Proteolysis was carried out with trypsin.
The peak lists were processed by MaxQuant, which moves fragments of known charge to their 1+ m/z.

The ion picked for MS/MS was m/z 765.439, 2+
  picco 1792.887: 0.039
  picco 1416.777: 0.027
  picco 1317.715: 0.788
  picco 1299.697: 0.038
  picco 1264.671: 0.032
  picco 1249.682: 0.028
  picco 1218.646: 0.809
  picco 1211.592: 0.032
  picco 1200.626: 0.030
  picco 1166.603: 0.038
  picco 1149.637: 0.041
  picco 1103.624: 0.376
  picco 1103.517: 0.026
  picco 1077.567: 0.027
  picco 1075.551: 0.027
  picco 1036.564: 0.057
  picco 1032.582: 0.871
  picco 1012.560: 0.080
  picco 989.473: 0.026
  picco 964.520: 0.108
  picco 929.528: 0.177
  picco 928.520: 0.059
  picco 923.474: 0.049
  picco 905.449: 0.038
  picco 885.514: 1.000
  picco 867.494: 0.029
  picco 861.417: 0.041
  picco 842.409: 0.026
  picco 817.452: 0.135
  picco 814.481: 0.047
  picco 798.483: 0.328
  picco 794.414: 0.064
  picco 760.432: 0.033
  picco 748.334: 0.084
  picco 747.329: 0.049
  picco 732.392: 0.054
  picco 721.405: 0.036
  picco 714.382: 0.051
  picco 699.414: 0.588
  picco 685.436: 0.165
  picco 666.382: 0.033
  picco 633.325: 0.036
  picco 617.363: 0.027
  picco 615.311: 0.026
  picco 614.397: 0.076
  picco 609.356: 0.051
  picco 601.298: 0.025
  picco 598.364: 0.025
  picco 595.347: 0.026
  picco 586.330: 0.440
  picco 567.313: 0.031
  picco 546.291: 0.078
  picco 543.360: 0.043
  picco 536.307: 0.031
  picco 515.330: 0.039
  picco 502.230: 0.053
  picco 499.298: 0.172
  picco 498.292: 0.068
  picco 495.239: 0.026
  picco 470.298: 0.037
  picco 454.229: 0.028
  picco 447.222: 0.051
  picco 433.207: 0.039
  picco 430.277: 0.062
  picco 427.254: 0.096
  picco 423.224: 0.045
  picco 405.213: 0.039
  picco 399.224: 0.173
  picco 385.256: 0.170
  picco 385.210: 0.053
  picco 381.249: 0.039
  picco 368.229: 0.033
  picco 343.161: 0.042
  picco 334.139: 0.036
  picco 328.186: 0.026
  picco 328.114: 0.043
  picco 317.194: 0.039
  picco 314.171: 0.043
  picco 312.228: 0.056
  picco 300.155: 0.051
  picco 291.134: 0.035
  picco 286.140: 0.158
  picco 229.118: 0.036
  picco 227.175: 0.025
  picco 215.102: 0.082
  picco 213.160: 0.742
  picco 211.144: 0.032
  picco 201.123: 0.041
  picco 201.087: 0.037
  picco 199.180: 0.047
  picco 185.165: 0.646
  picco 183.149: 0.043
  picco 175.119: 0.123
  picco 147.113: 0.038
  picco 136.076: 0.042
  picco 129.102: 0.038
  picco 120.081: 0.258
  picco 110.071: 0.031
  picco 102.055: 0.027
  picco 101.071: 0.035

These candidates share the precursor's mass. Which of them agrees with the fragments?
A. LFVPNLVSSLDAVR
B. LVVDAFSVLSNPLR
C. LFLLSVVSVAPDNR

B (LVVDAFSVLSNPLR).

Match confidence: 0.99
Peak assignments:
y1: 175.119
y3: 385.256
y4: 499.298
y5: 586.330
y6: 699.414
y7: 798.483
y8: 885.514
y9: 1032.582
y10: 1103.624
y11: 1218.646
y12: 1317.715
y13: 1416.777
b2: 213.160
b3: 312.228
b4: 427.254
b5: 498.292
b7: 732.392
y3-NH3: 368.229
y11-H2O: 1200.626
y12-H2O: 1299.697
b7-H2O: 714.382
a2: 185.165
a5: 470.298
internal PL-CO: 183.149
internal LS: 201.123
internal PL: 211.144
internal VD: 215.102
internal VDA: 286.140
internal VVD: 314.171
internal DAF: 334.139
internal VVDA: 385.210
internal AFSV: 405.213
internal VDAF: 433.207
imm(F): 120.081